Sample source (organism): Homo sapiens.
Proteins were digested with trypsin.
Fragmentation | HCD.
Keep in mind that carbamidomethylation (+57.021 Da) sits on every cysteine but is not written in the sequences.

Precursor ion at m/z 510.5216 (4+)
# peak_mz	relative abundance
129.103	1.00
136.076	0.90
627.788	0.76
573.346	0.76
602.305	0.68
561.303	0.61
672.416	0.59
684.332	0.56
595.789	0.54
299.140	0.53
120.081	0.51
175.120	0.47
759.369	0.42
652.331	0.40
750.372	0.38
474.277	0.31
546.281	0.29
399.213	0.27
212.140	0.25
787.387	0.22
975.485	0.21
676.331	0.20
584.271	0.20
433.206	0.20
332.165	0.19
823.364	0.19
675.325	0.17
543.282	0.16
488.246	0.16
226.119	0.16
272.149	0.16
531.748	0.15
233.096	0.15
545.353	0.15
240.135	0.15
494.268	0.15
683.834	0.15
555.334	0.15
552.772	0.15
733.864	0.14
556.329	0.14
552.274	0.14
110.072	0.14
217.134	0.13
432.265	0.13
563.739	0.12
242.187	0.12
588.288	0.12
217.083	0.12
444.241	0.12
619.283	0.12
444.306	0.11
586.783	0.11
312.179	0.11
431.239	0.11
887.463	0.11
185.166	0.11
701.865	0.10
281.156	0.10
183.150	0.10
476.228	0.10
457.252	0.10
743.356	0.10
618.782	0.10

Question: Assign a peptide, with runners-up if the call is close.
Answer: KLTMVVLSSEKM[+15.9949]DEREK
Probability: 99%

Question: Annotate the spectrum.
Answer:
432.265  y3 +REK
561.303  y4 +E
281.156  y4++
676.331  y5 +D
823.364  y6 +M[+15.9949]
476.228  y7++ +K
584.271  y9++ +SE
627.788  y10++ +S
684.332  y11++ +L
733.864  y12++ +V
242.187  b2 +KL
474.277  b4 +TM
573.346  b5 +V
672.416  b6 +V
129.103  y1-H2O
272.149  y4-H2O++
759.369  y6-CH4SO
887.463  y7-CH4SO
531.748  y8-H2O++
552.274  y9-CH4SO++
595.789  y10-CH4SO++
618.782  y10-H2O++
619.283  y10-NH3++
652.331  y11-CH4SO++
675.325  y11-H2O++
701.865  y12-CH4SO++
457.252  b4-NH3
555.334  b5-H2O
545.353  a5
332.165  int(TMV)
552.772  y9-CH4SO++ isotope